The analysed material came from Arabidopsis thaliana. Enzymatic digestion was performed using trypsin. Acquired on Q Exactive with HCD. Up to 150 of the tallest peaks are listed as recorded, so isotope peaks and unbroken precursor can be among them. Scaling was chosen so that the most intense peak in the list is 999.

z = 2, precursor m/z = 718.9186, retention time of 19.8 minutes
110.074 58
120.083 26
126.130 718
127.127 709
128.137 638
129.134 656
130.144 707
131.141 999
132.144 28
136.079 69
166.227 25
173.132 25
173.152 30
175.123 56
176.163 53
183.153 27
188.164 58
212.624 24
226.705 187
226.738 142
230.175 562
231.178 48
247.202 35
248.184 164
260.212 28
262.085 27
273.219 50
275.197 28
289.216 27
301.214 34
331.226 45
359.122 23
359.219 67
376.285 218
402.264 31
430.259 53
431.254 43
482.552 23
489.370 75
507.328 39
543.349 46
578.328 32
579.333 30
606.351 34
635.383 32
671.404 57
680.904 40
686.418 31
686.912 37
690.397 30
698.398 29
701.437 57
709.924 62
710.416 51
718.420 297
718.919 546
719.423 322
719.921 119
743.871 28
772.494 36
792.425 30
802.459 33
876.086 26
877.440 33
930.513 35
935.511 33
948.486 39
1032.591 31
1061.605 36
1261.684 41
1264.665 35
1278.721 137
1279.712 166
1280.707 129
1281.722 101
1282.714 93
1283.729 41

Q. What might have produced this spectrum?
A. {"[+229.1629]-EAIQMQMK[+229.1629]": "99%"}

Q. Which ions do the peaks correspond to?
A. 376.285 -> y1 +K[+229.1629]; 507.328 -> y2 +M; 635.383 -> y3 +Q; 359.219 -> b1 +[+229.1629]-E; 430.259 -> b2 +A; 543.349 -> b3 +I; 671.404 -> b4 +Q; 802.459 -> b5 +M; 930.513 -> b6 +Q; 1061.605 -> y7-17; 331.226 -> a1; 402.264 -> a2; 709.924 -> parent-18^2; 710.416 -> parent-17^2; 718.919 -> parent^2; 230.175 -> whole tag; 126.130 -> reporter ion; 127.127 -> reporter ion; 128.137 -> reporter ion; 129.134 -> reporter ion; 130.144 -> reporter ion; 131.141 -> reporter ion; 132.144 -> reporter ion isotope; 231.178 -> whole tag isotope; 719.423 -> parent^2 isotope; 719.921 -> parent^2 2nd isotope

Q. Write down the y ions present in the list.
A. y1, y2 and y3.

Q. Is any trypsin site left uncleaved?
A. No missed sites.

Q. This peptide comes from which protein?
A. Photosystem I assembly factor PSA3, chloroplastic (PSA3, Q9M3C6), residues 258 to 265 (shared; other genes: 1).